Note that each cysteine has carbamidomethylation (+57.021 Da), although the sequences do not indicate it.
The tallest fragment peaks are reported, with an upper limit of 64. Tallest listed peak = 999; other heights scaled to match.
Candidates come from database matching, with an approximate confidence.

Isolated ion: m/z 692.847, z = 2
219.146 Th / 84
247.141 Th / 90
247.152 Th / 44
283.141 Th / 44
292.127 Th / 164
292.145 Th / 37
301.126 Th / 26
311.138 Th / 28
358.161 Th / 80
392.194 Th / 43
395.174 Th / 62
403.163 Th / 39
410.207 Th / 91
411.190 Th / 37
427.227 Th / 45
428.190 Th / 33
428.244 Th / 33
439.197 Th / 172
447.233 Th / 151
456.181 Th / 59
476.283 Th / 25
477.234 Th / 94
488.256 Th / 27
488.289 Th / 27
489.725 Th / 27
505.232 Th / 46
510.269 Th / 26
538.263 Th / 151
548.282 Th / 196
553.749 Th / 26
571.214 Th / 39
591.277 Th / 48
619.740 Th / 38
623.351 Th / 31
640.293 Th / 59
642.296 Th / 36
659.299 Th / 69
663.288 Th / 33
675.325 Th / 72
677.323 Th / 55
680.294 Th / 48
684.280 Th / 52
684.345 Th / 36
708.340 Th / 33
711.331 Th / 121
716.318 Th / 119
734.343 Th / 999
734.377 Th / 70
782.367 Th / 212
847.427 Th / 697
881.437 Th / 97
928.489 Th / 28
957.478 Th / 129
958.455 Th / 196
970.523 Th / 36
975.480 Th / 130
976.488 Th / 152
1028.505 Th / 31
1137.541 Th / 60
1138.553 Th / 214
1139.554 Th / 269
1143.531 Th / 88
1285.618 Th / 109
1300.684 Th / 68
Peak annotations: 219.146 -> a2, 247.141 -> b2, 283.141 -> int. FY-CO, 292.127 -> int. YQ, 301.126 -> int. WN, 311.138 -> int. FY, 392.194 -> b3-H2O, 410.207 -> b3, 439.197 -> int. FYQ, 447.233 -> y3, 510.269 -> a4, 538.263 -> b4, 548.282 -> y4, 677.323 -> y5, 734.343 -> y6, 847.427 -> y7, 957.478 -> y8-H2O, 958.455 -> y8-NH3, 975.480 -> y8, 976.488 -> y8 isotope, 1138.553 -> y9, 1139.554 -> y9 isotope, 1285.618 -> y10
Assignment: VFYQIGETWNK (confidence 0.99)
Chemical formula: C66H93N15O18; Monoisotopic mass: 1383.6823 Da; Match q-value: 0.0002; From protein: Fibronectin (LOC113044581, A0A6P6JME4); Location: 575-585; Precursor neutral mass: 1383.679 Da; Order taken from the database: W9-K11

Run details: Proteins were cut into peptides with trypsin. What were the spectra measured on? timsTOF Pro.